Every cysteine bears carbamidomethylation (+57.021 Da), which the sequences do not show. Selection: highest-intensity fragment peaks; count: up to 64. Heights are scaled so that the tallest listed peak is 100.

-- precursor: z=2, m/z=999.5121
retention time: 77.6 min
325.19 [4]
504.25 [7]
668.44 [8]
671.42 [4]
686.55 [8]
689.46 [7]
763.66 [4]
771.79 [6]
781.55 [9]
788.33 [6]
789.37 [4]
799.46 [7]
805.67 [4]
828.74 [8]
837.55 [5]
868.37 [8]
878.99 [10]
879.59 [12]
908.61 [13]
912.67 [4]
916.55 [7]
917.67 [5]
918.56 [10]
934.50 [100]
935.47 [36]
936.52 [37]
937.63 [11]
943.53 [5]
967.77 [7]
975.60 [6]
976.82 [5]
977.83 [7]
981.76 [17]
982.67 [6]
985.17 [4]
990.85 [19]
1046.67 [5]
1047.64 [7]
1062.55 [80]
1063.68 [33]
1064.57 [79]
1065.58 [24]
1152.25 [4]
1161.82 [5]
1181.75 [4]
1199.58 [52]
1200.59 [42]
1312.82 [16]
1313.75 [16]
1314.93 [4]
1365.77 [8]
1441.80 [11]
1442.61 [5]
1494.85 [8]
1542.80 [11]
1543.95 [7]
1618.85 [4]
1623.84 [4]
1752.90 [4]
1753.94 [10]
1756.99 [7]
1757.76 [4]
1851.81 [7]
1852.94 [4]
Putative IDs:
* IQTLTELHGAPGFEEEVK: almost certain
Mods: none | Elemental formula: C89H140N22O30 | Source protein: Glutamyl-aminopeptidase (NWMN_1638, A0A0H3KH34) | Organism: Staphylococcus aureus | Neutral mass: 1997.010 Da | Order taken from the database: I1-Q2, G9-A10, G12-F13
Explained peaks: 325.19 b3-H2O | 504.25 y4 | 668.44 b6-H2O | 686.55 b6 | 781.55 b7-H2O | 799.46 b7 | 828.74 y15²⁺ | 837.55 y7 | 878.99 y16²⁺ | 908.61 a8 | 916.55 y8-H2O | 918.56 b8-H2O | 934.50 y8 | 935.47 y8 13C | 936.52 b8 | 937.63 b8 13C | 975.60 b9-H2O | 990.85 precursor-H2O²⁺ | 1046.67 b10-H2O | 1047.64 b10-NH3 | 1062.55 y10 | 1063.68 y10 13C | 1064.57 b10 | 1065.58 b10 13C | 1161.82 b11 | 1199.58 y11 | 1200.59 y11 13C | 1312.82 y12 | 1313.75 y12 13C | 1365.77 b13 | 1441.80 y13 | 1442.61 y13 13C | 1494.85 b14 | 1542.80 y14 | 1543.95 y14 13C | 1623.84 b15 | 1752.90 b16 | 1756.99 y16 | 1851.81 b17 | 1852.94 b17 13C

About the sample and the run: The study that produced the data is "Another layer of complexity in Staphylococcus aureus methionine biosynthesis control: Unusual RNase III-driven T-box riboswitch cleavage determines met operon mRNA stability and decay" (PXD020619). Organism of origin: Staphylococcus aureus subsp. aureus str. Newman. Protease used: trypsin. The fragments were produced by CID. Fragment m/z values are accurate only to about 0.5.